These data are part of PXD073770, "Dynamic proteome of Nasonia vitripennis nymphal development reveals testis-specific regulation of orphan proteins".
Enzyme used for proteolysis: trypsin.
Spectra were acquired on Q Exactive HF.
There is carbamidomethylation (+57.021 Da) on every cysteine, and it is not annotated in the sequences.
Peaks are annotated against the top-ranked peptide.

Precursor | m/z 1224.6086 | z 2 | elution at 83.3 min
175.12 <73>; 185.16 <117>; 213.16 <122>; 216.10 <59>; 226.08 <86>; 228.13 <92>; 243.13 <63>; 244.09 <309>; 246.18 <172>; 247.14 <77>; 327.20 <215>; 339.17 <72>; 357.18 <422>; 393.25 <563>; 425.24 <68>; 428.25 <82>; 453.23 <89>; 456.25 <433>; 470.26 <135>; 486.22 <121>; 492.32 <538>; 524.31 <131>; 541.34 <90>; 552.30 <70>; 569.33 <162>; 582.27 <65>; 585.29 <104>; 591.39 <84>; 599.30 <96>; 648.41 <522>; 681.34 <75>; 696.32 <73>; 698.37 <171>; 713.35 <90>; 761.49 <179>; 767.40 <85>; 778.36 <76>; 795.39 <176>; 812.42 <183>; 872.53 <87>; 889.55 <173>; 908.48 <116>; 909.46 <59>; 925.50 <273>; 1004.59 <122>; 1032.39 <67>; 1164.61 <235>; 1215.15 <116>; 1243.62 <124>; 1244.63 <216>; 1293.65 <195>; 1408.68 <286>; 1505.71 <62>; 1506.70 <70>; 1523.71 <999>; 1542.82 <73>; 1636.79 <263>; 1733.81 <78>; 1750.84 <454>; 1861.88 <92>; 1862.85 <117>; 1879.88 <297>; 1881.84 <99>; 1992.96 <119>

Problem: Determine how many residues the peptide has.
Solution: 21 amino acid residues.

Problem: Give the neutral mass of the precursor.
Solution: 2447.203 Da = 2 × (m/z − 1.00728).

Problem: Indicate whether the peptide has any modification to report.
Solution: No, none.

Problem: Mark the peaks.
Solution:
y2 246.18
y3 393.25
y4 492.32
y5 591.39
y6 648.41
y7 761.49
y8 889.55
y9 1004.59
y10 1164.61
y11 1293.65
y12 1408.68
y13 1523.71
y14 1636.79
y15 1750.84
y16 1879.88
y17 1992.96
b2 213.16
b3 327.20
b4 456.25
b5 569.33
b6 698.37
b7 812.42
b8 925.50
y8-17 872.53
y13-18 1505.71
y15-17 1733.81
y16-18 1861.88
y16-17 1862.85
b5-17 552.30
b6-17 681.34
b7-17 795.39
b8-17 908.48
a2 185.16
a4 428.25
a5 541.34
internal-NE-28 216.10
internal-NE-18 226.08
internal-LN 228.13
internal-EL 243.13
internal-NE 244.09
internal-VF 247.14
internal-LNE-18 339.17
internal-LNE 357.18
internal-LNEL 470.26
internal-NELE 486.22
y13-18 isotope 1506.70

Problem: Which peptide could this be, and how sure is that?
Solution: VLNELENIDDECDQLGVVFVK - highly likely, 90%

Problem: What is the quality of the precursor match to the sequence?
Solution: Expected m/z 1224.6018; deviation +5.6 ppm.

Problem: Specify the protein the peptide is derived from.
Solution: Thioredoxin domain-containing protein (100118209, A0A7M7H2L4), residues 446 to 466.